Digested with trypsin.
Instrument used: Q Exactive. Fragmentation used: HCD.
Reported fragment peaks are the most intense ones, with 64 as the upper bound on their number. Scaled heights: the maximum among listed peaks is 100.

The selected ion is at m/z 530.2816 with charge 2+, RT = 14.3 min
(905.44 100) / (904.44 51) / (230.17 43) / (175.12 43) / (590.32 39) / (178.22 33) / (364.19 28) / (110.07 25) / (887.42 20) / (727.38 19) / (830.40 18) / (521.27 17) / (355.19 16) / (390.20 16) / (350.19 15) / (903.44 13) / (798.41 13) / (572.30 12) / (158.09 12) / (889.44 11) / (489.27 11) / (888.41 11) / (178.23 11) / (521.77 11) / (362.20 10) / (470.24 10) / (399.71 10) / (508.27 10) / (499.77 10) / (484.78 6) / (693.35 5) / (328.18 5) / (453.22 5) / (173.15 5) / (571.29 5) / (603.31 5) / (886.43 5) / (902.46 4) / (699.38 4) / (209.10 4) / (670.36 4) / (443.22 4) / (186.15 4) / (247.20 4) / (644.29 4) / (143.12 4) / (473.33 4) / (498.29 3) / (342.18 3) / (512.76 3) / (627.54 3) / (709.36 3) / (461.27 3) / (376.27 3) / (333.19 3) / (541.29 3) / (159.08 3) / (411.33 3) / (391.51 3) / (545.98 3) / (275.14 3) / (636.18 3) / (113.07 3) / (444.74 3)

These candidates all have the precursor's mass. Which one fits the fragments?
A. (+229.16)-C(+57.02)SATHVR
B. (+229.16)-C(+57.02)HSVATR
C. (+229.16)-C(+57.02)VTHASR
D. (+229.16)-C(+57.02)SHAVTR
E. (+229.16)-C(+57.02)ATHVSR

C - (+229.16)-C(+57.02)VTHASR. Matching the b and y ions to the spectrum gives 4 for A, 4 for B, 13 for C, 4 for D and 7 for E.

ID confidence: secure, 99%
Marked peaks: whole tag 230.17 | y1 175.12 | b3 590.32 | b4^2+ 364.19 | Imm-H 110.07 | b4 727.38 | prec-H2O^2+ 521.27 | b4-H2O^2+ 355.19 | b1 390.20 | b5 798.41 | b3-H2O 572.30 | y1-NH3 158.09 | b2 489.27 | prec-NH3^2+ 521.77 | a1 362.20 | y4 470.24 | b5^2+ 399.71 | y4-NH3 453.22 | y5 571.29 | a4 699.38 | internal HA 209.10 | y6 670.36 | b6^2+ 443.22 | b4-H2O 709.36 | a2 461.27 | y3 333.19 | internal AS 159.08